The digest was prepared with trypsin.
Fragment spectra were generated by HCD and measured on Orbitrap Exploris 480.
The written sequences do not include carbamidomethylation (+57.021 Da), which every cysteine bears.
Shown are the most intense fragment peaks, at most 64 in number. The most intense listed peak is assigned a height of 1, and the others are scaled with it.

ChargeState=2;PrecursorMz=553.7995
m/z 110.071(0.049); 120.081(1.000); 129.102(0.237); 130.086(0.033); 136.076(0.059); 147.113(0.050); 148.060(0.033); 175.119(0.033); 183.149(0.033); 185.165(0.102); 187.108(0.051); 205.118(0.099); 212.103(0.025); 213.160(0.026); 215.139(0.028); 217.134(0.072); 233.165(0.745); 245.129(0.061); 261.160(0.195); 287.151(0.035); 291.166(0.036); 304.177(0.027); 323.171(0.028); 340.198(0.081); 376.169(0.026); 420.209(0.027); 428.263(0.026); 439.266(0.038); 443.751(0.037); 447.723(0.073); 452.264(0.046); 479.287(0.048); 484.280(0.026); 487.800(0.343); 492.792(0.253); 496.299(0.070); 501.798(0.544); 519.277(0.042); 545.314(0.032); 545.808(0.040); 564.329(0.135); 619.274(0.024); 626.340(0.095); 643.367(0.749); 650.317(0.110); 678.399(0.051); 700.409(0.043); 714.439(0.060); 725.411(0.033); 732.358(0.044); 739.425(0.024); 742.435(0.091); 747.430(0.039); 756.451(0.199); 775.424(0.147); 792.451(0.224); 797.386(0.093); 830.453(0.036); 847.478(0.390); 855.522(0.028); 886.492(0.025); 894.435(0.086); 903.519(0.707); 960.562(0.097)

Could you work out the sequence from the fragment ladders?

The precursor appears at m/z 553.7995 with charge 2+; its neutral mass is 1105.584 Da.

y ions: C-terminus first, starting mass water plus a proton (19.018):
y1 147.113: +128.095 = K
y3 291.166: +144.053 = a gap that could be G + S
y4 420.209: +129.043 = E
y5 519.277: +99.068 = V
y6 650.317: +131.040 = M
y7 797.386: +147.069 = F
y8 894.435: +97.049 = P
What is left from the last y ion to MH+: 212.16 = a gap that could be L/I + V

Putting the steps together: <212.16>PFMVE<144.053>K. This is not a full sequence.

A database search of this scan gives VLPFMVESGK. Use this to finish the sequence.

The gap of 212.16 is VL, calculated 212.152.
The gap of 144.053 is SG, calculated 144.053.
Total: 1105.584 Da calculated, 1105.584 Da from the precursor.

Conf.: confident
Fragment ions:
120.081	F immonium
129.102	y1-H2O
130.086	y1-NH3
147.113	y1
185.165	a2
187.108	y2-NH3
213.160	b2
291.166	y3
376.169	internal PFM
420.209	y4
439.266	b4-H2O
447.723	y8 2+
519.277	y5
650.317	y6
797.386	y7
894.435	y8